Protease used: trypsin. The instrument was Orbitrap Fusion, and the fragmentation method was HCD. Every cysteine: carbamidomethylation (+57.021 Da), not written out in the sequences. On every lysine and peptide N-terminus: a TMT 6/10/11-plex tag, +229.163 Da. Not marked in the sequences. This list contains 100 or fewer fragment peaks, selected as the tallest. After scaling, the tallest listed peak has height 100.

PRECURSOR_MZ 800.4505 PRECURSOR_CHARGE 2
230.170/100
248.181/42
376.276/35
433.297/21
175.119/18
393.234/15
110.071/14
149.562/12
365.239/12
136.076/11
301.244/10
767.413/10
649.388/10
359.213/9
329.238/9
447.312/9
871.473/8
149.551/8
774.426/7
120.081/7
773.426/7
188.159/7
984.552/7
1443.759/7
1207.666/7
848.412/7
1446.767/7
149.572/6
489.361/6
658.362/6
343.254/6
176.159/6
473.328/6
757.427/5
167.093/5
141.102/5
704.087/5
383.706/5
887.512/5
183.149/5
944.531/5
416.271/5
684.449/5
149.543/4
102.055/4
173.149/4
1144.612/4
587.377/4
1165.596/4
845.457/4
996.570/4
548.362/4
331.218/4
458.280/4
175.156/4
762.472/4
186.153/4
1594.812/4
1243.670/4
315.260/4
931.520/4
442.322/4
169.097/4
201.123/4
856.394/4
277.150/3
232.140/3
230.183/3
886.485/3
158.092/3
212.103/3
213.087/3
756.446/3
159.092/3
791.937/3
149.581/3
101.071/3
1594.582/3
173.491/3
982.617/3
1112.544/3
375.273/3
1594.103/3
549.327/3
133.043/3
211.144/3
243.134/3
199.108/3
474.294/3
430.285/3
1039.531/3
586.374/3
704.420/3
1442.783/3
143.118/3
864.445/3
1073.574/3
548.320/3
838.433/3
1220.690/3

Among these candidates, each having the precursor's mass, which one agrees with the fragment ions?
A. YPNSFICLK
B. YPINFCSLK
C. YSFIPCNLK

Answer: A, YPNSFICLK. Compare the matched b and y ions: 8 for A, 4 for B and 4 for C.

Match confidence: 0.99
Interpreted peaks: 230.170 -> cleaved tag | 376.276 -> y1 | 393.234 -> b1 | 365.239 -> a1 | 136.076 -> immonium Y | 649.388 -> y3 | 120.081 -> immonium F | 1207.666 -> y8 | 489.361 -> y2 | 996.570 -> y6 | 762.472 -> y4 | 791.937 -> precursor-17^2 | 133.043 -> immonium C(cam) | 838.433 -> b5
Likely co-fragmented peptide: EVAEVNLWGTVR [z=2] - 175.119 -> y1 | 458.280 -> b2 | 658.362 -> b4 | 757.427 -> b5 | 845.457 -> y7 | 871.473 -> b6 | 944.531 -> y8 | 984.552 -> b7 | 1073.574 -> y9 | 1144.612 -> y10 | 1243.670 -> y11